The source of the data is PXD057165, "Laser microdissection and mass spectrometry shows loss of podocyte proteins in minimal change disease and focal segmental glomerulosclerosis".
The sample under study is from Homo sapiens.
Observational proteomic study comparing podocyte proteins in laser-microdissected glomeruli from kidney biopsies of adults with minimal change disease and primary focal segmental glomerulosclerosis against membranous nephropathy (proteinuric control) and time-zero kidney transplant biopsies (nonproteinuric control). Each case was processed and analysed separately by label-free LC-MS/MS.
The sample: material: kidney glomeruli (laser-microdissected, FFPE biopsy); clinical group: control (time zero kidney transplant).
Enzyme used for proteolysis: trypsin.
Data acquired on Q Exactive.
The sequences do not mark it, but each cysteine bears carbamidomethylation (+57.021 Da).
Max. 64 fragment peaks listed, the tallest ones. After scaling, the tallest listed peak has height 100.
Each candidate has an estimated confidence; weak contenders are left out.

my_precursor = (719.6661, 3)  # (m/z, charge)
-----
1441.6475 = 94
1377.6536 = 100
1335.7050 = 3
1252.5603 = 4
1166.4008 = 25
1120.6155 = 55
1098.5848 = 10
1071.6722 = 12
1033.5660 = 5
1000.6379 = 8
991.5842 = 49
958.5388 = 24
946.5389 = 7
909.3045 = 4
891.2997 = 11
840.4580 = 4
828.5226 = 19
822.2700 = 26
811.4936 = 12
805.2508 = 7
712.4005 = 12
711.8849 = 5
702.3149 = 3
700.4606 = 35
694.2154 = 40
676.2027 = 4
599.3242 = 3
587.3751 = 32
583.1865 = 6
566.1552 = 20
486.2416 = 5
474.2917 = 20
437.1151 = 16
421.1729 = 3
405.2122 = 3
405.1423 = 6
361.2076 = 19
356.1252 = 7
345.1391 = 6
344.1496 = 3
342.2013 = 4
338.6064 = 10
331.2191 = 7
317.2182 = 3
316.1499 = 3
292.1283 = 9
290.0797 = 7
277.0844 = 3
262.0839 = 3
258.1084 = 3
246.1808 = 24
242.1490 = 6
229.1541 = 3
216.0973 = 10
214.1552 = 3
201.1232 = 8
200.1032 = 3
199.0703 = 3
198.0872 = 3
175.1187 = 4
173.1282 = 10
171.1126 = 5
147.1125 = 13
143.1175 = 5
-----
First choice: CEM(+15.99)EQQSQEYQILLDVK, probability 99%
Chemical formula: C90H145N23O34S2
Explained intensity: 58%
Cleavages seen: 15 of 16
Protein: Keratin, type I cytoskeletal 16 (KRT16, P08779)
Residues: 391-407
Protein's organism: Homo sapiens
Observed mass: 2155.976 Da
Peak labels:
y1: 147.11
QS-H2O internal: 198.09
QI-CO internal: 214.16
QS internal: 216.10
y2-NH3: 229.15
QI internal: 242.15
y2: 246.18
EQ internal: 258.11
a2: 262.08
EM(+15.99) internal: 277.08
b2: 290.08
YQ internal: 292.13
LLD internal: 342.20
SQE internal: 345.14
y3: 361.21
M(+15.99)EQ internal: 405.14
YQI internal: 405.21
QEY internal: 421.17
b3: 437.12
y4: 474.29
b4: 566.16
y5: 587.38
b5-H2O: 676.20
b5: 694.22
y6: 700.46
b6-NH3: 805.25
y7-NH3: 811.49
b6: 822.27
y7: 828.52
b7-H2O: 891.30
b7: 909.30
y8: 991.58
y9: 1120.62
b9: 1166.40
y11: 1335.71